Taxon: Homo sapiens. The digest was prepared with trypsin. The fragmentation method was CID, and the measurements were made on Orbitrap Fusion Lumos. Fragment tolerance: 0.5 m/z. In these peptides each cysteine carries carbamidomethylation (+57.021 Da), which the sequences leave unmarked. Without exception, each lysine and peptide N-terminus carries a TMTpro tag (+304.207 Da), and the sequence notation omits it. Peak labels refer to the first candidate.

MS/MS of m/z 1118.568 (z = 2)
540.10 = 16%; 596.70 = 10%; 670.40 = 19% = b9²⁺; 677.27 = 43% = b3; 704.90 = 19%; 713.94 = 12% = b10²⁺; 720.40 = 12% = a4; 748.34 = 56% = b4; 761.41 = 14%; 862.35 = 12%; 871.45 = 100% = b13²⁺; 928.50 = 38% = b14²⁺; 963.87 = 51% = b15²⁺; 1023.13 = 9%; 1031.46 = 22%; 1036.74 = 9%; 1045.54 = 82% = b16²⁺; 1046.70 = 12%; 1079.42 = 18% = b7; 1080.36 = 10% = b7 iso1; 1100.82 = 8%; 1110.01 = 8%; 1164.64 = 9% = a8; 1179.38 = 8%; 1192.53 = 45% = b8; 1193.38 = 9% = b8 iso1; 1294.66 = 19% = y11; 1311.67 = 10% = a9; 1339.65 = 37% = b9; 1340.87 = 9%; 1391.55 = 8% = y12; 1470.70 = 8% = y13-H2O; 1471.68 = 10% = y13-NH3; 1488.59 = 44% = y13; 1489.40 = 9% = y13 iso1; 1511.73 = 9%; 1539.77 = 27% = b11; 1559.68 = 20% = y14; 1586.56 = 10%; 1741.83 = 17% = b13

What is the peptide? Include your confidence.
RSEAPPHIFSISDNAYQ (confident)